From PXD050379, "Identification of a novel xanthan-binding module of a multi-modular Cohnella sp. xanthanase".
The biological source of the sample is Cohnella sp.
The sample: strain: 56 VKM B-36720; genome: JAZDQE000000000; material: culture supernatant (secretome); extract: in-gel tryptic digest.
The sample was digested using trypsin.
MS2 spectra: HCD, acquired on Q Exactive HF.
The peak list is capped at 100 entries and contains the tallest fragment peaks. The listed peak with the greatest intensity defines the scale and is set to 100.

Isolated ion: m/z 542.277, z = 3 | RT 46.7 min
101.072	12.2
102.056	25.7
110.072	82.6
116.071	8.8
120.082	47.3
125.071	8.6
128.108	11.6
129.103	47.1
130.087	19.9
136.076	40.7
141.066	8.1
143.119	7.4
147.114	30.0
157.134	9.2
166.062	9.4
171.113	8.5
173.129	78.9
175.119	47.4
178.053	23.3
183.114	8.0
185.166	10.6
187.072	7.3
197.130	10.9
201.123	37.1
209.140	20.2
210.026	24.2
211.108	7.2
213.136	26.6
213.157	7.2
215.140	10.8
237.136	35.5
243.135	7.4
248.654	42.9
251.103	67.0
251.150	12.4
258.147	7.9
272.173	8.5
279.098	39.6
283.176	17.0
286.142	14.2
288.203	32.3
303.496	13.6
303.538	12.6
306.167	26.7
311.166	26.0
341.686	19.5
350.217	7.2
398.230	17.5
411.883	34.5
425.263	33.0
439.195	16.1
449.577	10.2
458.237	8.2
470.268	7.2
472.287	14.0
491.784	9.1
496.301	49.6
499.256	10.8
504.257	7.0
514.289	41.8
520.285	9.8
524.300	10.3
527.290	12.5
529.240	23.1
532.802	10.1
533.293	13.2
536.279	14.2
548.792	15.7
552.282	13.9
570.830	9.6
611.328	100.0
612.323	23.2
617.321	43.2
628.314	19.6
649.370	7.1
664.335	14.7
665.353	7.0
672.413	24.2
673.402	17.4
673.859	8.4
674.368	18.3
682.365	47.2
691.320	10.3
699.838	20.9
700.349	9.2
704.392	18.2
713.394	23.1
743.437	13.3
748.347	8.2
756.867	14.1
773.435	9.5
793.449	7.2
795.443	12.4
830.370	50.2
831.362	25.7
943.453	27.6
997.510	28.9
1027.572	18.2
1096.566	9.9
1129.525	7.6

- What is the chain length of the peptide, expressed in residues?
  Residues: 14.

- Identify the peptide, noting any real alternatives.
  {"DYIHVSDLADAHIR": "firm"}

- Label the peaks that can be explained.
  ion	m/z
y5	611.328
H immonium	110.072
a2	251.103
b7	830.370
y4	496.301
y1	175.119
y6	682.365
y11^2	617.321
y4^2	248.654
Y immonium	136.076
b2	279.098
HV internal	237.136
y11^3	411.883
y3	425.263
y2	288.203
y9	997.510
b8	943.453
y5^2	306.167
y3^2	213.136
b4	529.240
HV-CO internal	209.140
b5	628.314
y6^2	341.686
y7^2	398.230
HVSD internal	439.195
y10^2	548.792
IH internal	251.150
y7	795.443
y9^2	499.256
y12^3	449.577
y10	1096.566
y12^2	673.859
b10	1129.525
AD internal	187.072
IHV internal	350.217
y12-NH3^2	665.353